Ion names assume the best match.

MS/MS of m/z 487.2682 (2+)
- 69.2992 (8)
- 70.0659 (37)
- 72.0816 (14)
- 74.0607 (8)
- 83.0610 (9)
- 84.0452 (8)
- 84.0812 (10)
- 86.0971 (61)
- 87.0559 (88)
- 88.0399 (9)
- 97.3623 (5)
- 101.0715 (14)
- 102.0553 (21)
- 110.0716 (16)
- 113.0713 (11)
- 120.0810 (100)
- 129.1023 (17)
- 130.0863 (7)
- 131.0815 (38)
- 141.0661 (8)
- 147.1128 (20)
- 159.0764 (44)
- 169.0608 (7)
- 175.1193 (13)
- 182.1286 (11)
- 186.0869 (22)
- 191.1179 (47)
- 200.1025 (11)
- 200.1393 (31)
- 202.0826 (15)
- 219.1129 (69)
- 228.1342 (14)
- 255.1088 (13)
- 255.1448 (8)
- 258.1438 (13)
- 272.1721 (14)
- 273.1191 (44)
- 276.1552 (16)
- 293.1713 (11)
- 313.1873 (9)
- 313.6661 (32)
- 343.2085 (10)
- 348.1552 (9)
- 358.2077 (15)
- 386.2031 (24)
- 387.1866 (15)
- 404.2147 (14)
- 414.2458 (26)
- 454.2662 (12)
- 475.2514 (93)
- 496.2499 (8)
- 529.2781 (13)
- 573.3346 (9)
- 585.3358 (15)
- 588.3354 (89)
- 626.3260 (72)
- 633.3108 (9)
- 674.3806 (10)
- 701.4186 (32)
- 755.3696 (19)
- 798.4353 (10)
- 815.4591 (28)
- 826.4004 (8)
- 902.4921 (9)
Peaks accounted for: 84.0452 [E-H2O immonium], 84.0812 [K-NH3 immonium], 86.0971 [L/I immonium], 87.0559 [N immonium], 101.0715 [Q immonium], 102.0553 [E immonium], 129.1023 [y1-H2O], 130.0863 [y1-NH3], 131.0815 [a2], 141.0661 [b2-H2O], 147.1128 [y1], 159.0764 [b2], 255.1088 [b3-H2O], 258.1438 [y2-H2O], 273.1191 [b3], 276.1552 [y2], 313.1873 [LAQ internal], 358.2077 [a4], 386.2031 [b4], 387.1866 [y3-NH3], 404.2147 [y3], 475.2514 [y4], 588.3354 [y5], 701.4186 [y6], 798.4353 [y7-NH3], 815.4591 [y7], 902.4921 [y8]
Sequence: ASNLLAQEK
Probability correct: 0.99
Formula: C41H72N12O15
Matched intensity: 51%
From protein: Ribonucleoside-diphosphate reductase (Pden_4377, A1BA97)
Location: 504-512
Protein's organism: Paracoccus denitrificans
Neutral mass: 972.522 Da
Probably co-isolated: FAEPDAAPR (2+), giving 175.1193 [y1], 219.1129 [b2], 272.1721 [y2], 343.2085 [y3], 348.1552 [b3], 414.2458 [y4], 626.3260 [y6], 755.3696 [y7], 826.4004 [y8]

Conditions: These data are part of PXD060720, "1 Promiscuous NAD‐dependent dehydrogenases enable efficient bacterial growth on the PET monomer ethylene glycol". Organism(s): Paracoccus denitrificans SD1. Recorded for this sample: material: cells. Cleaved with trypsin. The peptide ions were fragmented by HCD; the mass spectrometer was Orbitrap Exploris 480.